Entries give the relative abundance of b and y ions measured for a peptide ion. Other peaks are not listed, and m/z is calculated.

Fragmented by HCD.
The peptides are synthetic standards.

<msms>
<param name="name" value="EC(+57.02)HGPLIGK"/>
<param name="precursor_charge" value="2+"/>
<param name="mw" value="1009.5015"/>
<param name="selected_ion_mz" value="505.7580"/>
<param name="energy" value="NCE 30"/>
<mz>147.1128 204.1343 290.0805 317.2183 361.2214 427.1394 430.3024 441.2367 484.1609 527.3552 581.2137 584.3766 694.2977 721.4355 807.3818 864.4033</mz>
<intensity>23 100 13 24 56 16 4 22 12 18 3 61 26 48 22 9</intensity>
<label>"y(1)" "y(2)" "b(2)" "y(3)" "y(7)^2+" "b(3)" "y(4)" "y(8)^2+" "b(4)" "y(5)" "b(5)" "y(6)" "b(6)" "y(7)" "b(7)" "b(8)"</label>
</msms>

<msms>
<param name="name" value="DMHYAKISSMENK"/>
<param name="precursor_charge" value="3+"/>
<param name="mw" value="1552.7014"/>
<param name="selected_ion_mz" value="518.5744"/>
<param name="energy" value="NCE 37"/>
<mz>147.1128 247.0747 261.1557 384.1336 390.1983 468.7446 521.2388 547.1970 585.7948 608.2708 618.2341 695.3029 746.3290 808.3869 936.4819 946.4451 1007.5190</mz>
<intensity>34 3 53 100 15 3 19 43 4 26 42 74 8 22 4 3 6</intensity>
<label>"y(1)" "b(2)" "y(2)" "b(3)" "y(3)" "y(8)^2+" "y(4)" "b(4)" "y(10)^2+" "y(5)" "b(5)" "y(6)" "b(6)" "y(7)" "y(8)" "b(8)" "y(9)"</label>
</msms>

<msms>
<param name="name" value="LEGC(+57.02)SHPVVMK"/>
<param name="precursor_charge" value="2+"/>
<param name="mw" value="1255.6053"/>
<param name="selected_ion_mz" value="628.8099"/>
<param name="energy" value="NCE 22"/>
<mz>147.1128 243.1339 278.1533 300.1554 377.2217 460.1860 479.2359 490.2369 507.7466 555.7571 572.2679 573.3429 684.2770 710.4018 797.4338 880.3982 957.4645 979.4666 1014.4860 1110.5071 1143.5286</mz>
<intensity>17 32 21 5 13 8 5 4 100 3 38 33 27 10 17 12 5 26 44 20 3</intensity>
<label>"y(1)" "b(2)" "y(2)" "b(3)" "y(3)" "b(4)" "y(8)^2+" "b(9)^2+" "y(9)^2+" "b(10)^2+" "y(10)^2+" "y(5)" "b(6)" "y(6)" "y(7)" "b(8)" "y(8)" "b(9)" "y(9)" "b(10)" "y(10)"</label>
</msms>

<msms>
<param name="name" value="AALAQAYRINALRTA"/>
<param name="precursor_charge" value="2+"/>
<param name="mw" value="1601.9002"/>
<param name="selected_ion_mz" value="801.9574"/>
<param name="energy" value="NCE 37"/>
<mz>143.0815 191.1026 256.1656 327.2027 347.2037 423.2350 455.2613 457.7802 460.2878 526.2984 531.3250 536.7985 539.3118 572.3171 574.8304 638.8597 645.3679 674.3782 689.3617 706.9097 730.9202 757.4335 758.4519 766.4388 845.4628 914.5530 958.5469 1072.5898 1077.6163 1143.6270 1148.6534 1256.7109 1276.7120 1347.7491</mz>
<intensity>25 15 100 34 11 3 12 1 9 9 14 2 5 4 5 5 18 6 4 29 5 7 25 92 12 2 4 8 1 10 2 8 1 1</intensity>
<label>"b(2)" "y(2)" "b(3)" "b(4)" "y(3)" "b(8)^2+" "b(5)" "y(8)^2+" "y(4)" "b(6)" "y(5)" "b(10)^2+" "y(9)^2+" "b(11)^2+" "y(10)^2+" "y(11)^2+" "y(6)" "y(12)^2+" "b(7)" "b(13)^2+" "y(13)^2+" "b(14)^2+" "y(7)" "y(14)^2+" "b(8)" "y(8)" "b(9)" "b(10)" "y(9)" "b(11)" "y(10)" "b(12)" "y(11)" "y(12)"</label>
</msms>

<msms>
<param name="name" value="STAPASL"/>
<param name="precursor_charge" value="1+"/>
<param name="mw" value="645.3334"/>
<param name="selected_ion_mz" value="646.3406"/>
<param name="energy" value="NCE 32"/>
<mz>132.1019 189.0870 219.1339 260.1241 290.1711 357.1768 387.2238 428.2140 458.2609 515.2460</mz>
<intensity>2 1 21 3 7 6 100 3 15 2</intensity>
<label>"y(1)" "b(2)" "y(2)" "b(3)" "y(3)" "b(4)" "y(4)" "b(5)" "y(5)" "b(6)"</label>
</msms>

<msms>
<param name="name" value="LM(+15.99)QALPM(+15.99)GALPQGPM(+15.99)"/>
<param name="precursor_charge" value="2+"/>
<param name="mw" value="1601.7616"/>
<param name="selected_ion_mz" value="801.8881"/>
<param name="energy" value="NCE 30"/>
<mz>166.0532 261.1267 263.1060 320.1275 389.1853 448.1860 460.2224 545.2388 573.3065 658.3229 670.3593 729.3600 786.3815 817.3947 874.4161 945.4532 1030.4696 1058.5374</mz>
<intensity>4 7 40 52 10 5 32 100 17 13 2 1 2 1 2 9 19 9</intensity>
<label>"y(1)" "b(2)" "y(2)" "y(3)" "b(3)" "y(4)" "b(4)" "y(5)" "b(5)" "y(6)" "b(6)" "y(7)" "y(8)" "b(7)" "b(8)" "b(9)" "y(10)" "b(10)"</label>
</msms>

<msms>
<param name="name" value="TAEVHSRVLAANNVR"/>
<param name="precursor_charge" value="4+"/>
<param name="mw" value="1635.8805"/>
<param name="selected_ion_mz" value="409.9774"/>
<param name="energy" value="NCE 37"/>
<mz>173.0921 175.1190 274.1874 302.1347 388.2303 391.2012 412.9022 440.7354 445.9250 497.2774 502.2732 506.8042 532.7960 538.2620 550.3202 573.3104 618.8496 644.3475 668.3839 732.9052 757.4315 781.3951 856.4999 880.4636 1064.5847</mz>
<intensity>91 100 39 21 57 45 17 26 2 16 51 3 11 3 62 31 83 37 34 4 18 8 13 8 3</intensity>
<label>"b(2)" "y(1)" "y(2)" "b(3)" "y(3)" "b(7)^2+" "y(11)^3+" "b(8)^2+" "y(12)^3+" "b(9)^2+" "y(4)" "y(9)^2+" "b(10)^2+" "b(5)" "y(10)^2+" "y(5)" "y(11)^2+" "y(6)" "y(12)^2+" "y(13)^2+" "y(7)" "b(7)" "y(8)" "b(8)" "b(10)"</label>
</msms>

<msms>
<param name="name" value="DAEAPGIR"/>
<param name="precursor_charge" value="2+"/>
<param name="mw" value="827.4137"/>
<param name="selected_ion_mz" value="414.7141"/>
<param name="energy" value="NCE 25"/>
<mz>175.1190 187.0713 221.6423 257.1608 316.1139 345.2245 387.1510 442.2773 513.3143 642.3569</mz>
<intensity>5 45 23 2 38 5 8 100 61 58</intensity>
<label>"y(1)" "b(2)" "y(4)^2+" "y(5)^2+" "b(3)" "y(3)" "b(4)" "y(4)" "y(5)" "y(6)"</label>
</msms>

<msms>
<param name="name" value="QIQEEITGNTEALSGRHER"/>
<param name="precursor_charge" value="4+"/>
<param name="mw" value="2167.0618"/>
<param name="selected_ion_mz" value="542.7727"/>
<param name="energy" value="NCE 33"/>
<mz>175.1190 242.1499 370.2085 371.1912 427.7332 441.2205 463.2518 527.7731 578.2969 600.2941 628.2937 635.3184 663.8291 714.3529 741.3777 770.8950</mz>
<intensity>25 24 8 8 13 4 48 45 45 4 40 44 100 96 12 4</intensity>
<label>"y(1)" "b(2)" "b(3)" "y(6)^2+" "y(7)^2+" "y(3)" "y(8)^2+" "y(9)^2+" "y(10)^2+" "y(16)^3+" "b(5)" "y(11)^2+" "y(12)^2+" "y(13)^2+" "b(6)" "y(14)^2+"</label>
</msms>

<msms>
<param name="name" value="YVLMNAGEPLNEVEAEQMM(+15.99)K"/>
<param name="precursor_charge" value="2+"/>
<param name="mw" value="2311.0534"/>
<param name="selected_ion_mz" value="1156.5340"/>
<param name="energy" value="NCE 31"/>
<mz>263.1390 294.1482 376.2231 425.1887 553.2473 682.2899 692.3436 717.8338 753.3270 882.3696 981.4380 1110.4806 1224.5236 1434.6603 1620.7244 1691.7615</mz>
<intensity>86 12 70 15 13 23 14 15 21 38 15 13 20 100 14 7</intensity>
<label>"b(2)" "y(2)" "b(3)" "y(3)" "y(4)" "y(5)" "b(6)" "y(12)^2+" "y(6)" "y(7)" "y(8)" "y(9)" "y(10)" "y(12)" "y(14)" "y(15)"</label>
</msms>

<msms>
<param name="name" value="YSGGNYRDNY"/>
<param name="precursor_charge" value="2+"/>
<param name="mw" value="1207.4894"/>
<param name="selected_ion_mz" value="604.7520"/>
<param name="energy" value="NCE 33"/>
<mz>182.0812 251.1026 296.1241 451.1936 457.1936 479.1885 514.2150 523.2203 567.2521 730.3155 798.3529 844.3584 901.3799 913.3799 958.4013 1027.4229 1045.4333</mz>
<intensity>9 24 1 1 3 2 2 1 12 16 2 10 17 5 100 10 76</intensity>
<label>"y(1)" "b(2)" "y(2)" "y(7)^2+" "b(8)^2+" "b(5)" "b(9)^2+" "y(9)^2+" "y(4)" "y(5)" "b(7)" "y(6)" "y(7)" "b(8)" "y(8)" "b(9)" "y(9)"</label>
</msms>

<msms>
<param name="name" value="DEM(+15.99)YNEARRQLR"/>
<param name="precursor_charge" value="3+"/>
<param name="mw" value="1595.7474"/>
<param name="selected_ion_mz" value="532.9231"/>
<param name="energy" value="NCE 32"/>
<mz>175.1190 245.0768 286.6850 288.2030 392.1122 400.2541 464.7754 521.7969 603.3286 655.2831 676.8463 711.8251</mz>
<intensity>39 100 10 6 19 68 10 52 90 6 42 10</intensity>
<label>"y(1)" "b(2)" "y(4)^2+" "y(2)" "b(3)" "y(6)^2+" "y(7)^2+" "y(8)^2+" "y(9)^2+" "b(10)^2+" "y(10)^2+" "b(11)^2+"</label>
</msms>

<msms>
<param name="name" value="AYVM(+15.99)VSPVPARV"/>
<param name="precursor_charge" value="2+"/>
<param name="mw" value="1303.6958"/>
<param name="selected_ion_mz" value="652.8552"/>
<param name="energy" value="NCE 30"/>
<mz>235.1077 274.1874 334.1761 345.2245 442.2773 481.2115 486.2708 535.8050 541.3456 580.2800 594.3157 617.3367 638.3984 667.3120 725.4304 764.3647 824.4988 863.4332 971.5342 1070.6027</mz>
<intensity>39 2 26 1 46 31 6 9 3 10 2 2 84 6 100 2 52 3 27 6</intensity>
<label>"b(2)" "y(2)" "b(3)" "y(3)" "y(4)" "b(4)" "y(9)^2+" "y(10)^2+" "y(5)" "b(5)" "b(11)^2+" "y(11)^2+" "y(6)" "b(6)" "y(7)" "b(7)" "y(8)" "b(8)" "y(9)" "y(10)"</label>
</msms>